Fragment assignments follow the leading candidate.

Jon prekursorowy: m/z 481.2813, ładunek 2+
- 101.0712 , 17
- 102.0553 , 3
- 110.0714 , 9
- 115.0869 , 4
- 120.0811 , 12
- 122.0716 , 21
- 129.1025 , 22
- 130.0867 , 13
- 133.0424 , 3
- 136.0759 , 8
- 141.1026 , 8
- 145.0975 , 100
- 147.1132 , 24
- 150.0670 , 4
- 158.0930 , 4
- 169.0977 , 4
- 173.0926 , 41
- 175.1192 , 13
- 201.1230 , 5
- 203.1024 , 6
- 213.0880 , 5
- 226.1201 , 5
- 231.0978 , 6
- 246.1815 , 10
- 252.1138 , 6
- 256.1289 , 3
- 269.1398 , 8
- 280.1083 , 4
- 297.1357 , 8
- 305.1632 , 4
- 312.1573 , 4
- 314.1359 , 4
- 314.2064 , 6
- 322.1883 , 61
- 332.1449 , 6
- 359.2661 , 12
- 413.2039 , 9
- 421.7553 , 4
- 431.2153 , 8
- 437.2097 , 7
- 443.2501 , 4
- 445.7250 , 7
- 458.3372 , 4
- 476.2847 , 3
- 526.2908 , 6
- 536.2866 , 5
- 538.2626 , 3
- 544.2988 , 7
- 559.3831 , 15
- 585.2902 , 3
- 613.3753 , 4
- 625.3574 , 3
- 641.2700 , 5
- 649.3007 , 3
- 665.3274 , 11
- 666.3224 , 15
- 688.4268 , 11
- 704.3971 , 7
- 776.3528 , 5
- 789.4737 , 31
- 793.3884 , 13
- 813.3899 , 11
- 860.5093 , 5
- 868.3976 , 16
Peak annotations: 147.1132 (y1 +K), 246.1815 (y2 +V), 359.2661 (y3 +L), 458.3372 (y4 +V), 559.3831 (y5 +T), 688.4268 (y6 +E), 789.4737 (y7 +T), 860.5093 (y8 +A), 173.0926 (b2 +TA), 129.1025 (y1-H2O), 130.0867 (y1-NH3), 421.7553 (y8-H2O 2+), 256.1289 (b3-H2O), 585.2902 (b6-H2O), 145.0975 (a2), 314.1359 (TET-H2O internal), 314.2064 (TVL internal), 332.1449 (TET internal), 431.2153 (TETV internal), 443.2501 (ETVL internal), 102.0553 (Imm-E)
Call: TATETVLVK
Confidence: high
Modified residues: none | Molecular formula: C42H76N10O15 | Monoisotopic mass: 960.5492 Da | Explained intensity: 47% | Bonds covered: 8 of 8 | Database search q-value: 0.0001 | Protein match: Chaperonin subunit 6a zeta (692796, Q2F6C3) | Observed mass: 960.548 Da

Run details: organism=Bombyx mori. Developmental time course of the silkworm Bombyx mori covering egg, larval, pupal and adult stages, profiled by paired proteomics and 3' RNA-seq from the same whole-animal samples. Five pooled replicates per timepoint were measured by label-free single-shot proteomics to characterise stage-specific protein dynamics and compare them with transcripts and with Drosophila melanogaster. Conditions of this sample: material: whole animal; time: pupa, day 3 post-pupation; stage: pupa. The protease used was trypsin. Recorded with HCD fragmentation (instrument: Orbitrap Exploris 480).